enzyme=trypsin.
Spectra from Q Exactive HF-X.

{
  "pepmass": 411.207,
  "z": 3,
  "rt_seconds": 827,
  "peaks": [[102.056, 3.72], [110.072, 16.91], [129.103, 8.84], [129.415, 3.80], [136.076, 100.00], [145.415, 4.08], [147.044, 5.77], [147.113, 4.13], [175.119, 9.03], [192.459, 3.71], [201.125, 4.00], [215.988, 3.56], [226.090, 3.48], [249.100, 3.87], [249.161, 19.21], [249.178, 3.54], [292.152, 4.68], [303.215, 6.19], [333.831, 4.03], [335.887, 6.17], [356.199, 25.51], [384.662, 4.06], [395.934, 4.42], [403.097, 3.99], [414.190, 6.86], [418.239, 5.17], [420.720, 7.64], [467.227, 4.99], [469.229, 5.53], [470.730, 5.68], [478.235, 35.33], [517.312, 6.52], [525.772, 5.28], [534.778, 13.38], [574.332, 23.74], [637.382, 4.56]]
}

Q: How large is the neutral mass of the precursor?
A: The value is 1230.599 Da, the product of (m/z − 1.00728) and 3.

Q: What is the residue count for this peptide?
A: The peptide has 10 residues.

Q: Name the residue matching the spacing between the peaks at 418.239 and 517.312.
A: They sit 99.073 apart, and that matches valine (V) (residue mass 99.068).

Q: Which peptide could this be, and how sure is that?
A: YLDEHGVDRK
How sure: secure, 99%

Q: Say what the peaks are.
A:
y1: 147.113
y2: 303.215
y3: 418.239
y4: 517.312
y5: 574.332
y6^2+: 356.199
y7^2+: 420.720
y8^2+: 478.235
y9^2+: 534.778
y1-H2O: 129.103
y8-H2O^2+: 469.229
y9-H2O^2+: 525.772
a2: 249.161
immonium E: 102.056
immonium H: 110.072
immonium Y: 136.076

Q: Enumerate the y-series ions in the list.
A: y1, y2, y3, y4, y5, y6, y7, y8 and y9.

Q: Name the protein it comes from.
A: Aconitate hydratase A (acn, O53166, Mycobacterium tuberculosis), residues 737 to 746.

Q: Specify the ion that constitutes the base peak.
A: The annotation at m/z 136.076 is immonium Y, which stands for the immonium ion of tyrosine.